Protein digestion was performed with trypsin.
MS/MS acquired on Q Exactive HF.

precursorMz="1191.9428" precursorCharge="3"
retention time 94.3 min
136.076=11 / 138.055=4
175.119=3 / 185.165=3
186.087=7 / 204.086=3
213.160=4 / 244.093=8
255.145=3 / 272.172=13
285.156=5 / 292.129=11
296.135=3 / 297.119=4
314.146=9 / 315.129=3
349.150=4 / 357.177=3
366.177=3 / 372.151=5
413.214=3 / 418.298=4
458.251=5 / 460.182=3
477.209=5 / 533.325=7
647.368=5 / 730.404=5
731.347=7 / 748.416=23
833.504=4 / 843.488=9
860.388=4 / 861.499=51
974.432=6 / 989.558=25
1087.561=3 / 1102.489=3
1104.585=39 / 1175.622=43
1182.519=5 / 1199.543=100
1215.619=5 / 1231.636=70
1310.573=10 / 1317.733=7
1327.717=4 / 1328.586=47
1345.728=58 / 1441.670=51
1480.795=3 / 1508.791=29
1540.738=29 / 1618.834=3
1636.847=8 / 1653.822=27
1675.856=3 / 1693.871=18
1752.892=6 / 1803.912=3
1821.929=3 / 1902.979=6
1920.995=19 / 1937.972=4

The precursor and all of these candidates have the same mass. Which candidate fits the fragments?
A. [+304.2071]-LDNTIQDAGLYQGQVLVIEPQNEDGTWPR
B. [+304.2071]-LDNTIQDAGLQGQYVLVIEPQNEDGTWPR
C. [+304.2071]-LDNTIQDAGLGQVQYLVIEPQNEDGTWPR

Answer: A, [+304.2071]-LDNTIQDAGLYQGQVLVIEPQNEDGTWPR.

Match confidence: very high
Identified fragments: 136.076 (imm. Y), 175.119 (y1), 185.165 (int(VL-CO)), 186.087 (int(QG)), 213.160 (int(VL)), 244.093 (int(QD)), 255.145 (y2-NH3), 272.172 (y2), 285.156 (int(GQV)), 292.129 (int(YQ)), 314.146 (int(QGQ)), 315.129 (int(QDA)), 349.150 (int(YQG)), 357.177 (int(IQD)), 366.177 (y6(2+)), 372.151 (int(QNE)), 413.214 (int(QGQV)), 418.298 (b1), 458.251 (y3), 460.182 (int(DGTW)), 477.209 (int(YQGQ)), 533.325 (b2), 647.368 (b3), 730.404 (b4-H2O), 731.347 (y6), 748.416 (b4), 833.504 (a5), 843.488 (b5-H2O), 860.388 (y7), 861.499 (b5), 974.432 (y8), 989.558 (b6), 1087.561 (b7-NH3), 1102.489 (y9), 1104.585 (b7), 1175.622 (b8), 1182.519 (y10-NH3), 1199.543 (y10), 1215.619 (b9-NH3), 1310.573 (y11-H2O), 1317.733 (a10), 1327.717 (b10-H2O), 1328.586 (y11), 1345.728 (b10), 1441.670 (y12), 1480.795 (a11), 1508.791 (b11), 1540.738 (y13), 1618.834 (b12-H2O), 1636.847 (b12), 1653.822 (y14), 1675.856 (b13-H2O), 1693.871 (b13), 1752.892 (y15), 1803.912 (b14-H2O), 1821.929 (b14), 1902.979 (b15-H2O), 1920.995 (b15), 1937.972 (y17)